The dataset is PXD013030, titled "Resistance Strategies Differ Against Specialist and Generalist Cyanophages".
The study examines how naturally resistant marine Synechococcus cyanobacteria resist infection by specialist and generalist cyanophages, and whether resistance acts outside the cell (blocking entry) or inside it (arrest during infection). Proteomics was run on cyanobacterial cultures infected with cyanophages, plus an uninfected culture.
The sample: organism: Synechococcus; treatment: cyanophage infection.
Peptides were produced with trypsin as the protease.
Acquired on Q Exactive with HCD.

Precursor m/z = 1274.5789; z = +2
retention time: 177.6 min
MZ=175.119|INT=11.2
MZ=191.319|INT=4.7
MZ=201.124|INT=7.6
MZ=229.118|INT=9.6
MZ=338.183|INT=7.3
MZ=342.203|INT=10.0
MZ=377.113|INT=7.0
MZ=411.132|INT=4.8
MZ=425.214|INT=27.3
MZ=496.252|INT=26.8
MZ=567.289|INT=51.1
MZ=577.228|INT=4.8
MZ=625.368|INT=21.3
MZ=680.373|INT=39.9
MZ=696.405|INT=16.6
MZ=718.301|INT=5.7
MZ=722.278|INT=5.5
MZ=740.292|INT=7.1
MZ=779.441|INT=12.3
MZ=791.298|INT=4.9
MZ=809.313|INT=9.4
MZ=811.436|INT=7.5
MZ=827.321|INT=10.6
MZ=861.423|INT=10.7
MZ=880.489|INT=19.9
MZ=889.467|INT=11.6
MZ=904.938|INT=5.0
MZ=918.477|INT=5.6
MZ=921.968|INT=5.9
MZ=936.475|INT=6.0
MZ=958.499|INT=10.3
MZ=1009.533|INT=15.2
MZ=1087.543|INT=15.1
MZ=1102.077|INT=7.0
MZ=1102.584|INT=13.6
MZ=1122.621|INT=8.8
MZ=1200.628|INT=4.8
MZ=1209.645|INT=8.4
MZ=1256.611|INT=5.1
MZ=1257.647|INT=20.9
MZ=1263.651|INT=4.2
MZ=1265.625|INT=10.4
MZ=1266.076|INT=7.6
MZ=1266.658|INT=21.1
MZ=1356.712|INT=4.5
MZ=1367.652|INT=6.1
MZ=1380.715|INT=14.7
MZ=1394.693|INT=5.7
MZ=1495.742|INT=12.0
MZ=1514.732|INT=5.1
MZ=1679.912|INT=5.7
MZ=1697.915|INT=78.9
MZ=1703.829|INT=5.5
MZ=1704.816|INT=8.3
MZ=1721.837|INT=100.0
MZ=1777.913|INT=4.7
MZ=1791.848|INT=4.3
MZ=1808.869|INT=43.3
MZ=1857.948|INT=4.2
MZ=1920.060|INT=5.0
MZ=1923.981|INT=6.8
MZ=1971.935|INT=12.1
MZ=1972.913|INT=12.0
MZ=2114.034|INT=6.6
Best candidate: VTSEC(+57.02)YSPEDNGSLETVIAASYR, 99%
Modifications: carbamidomethylation on C5
Calculated monoisotopic mass: 2547.1435 Da
Matched intensity: 58%
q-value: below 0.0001
Measured neutral mass: 2547.143 Da
Order not shown by the fragments: V1-T2, S3-C5, P8-E9, N11-G12
Ions assigned:
mz,ion
175.12,y1 +R
338.18,y2 +Y
425.21,y3 +S
496.25,y4 +A
567.29,y5 +A
680.37,y6 +I
779.44,y7 +V
880.49,y8 +T
1009.53,y9 +E
1122.62,y10 +L
1209.65,y11 +S
1380.72,y13 +NG
1495.74,y14 +D
1721.84,y16 +PE
861.42,y16^2+
1808.87,y17 +S
904.94,y17^2+
1971.94,y18 +Y
201.12,b2 +VT
577.23,b5 +SEC(+57.02)
740.29,b6 +Y
827.32,b7 +S
1703.83,y16-18
1704.82,y16-17
1791.85,y17-17
722.28,b6-18
809.31,b7-18
1266.08,parent-17^2+
377.11,internal SEC(+57.02)
411.13,internal C(+57.02)YS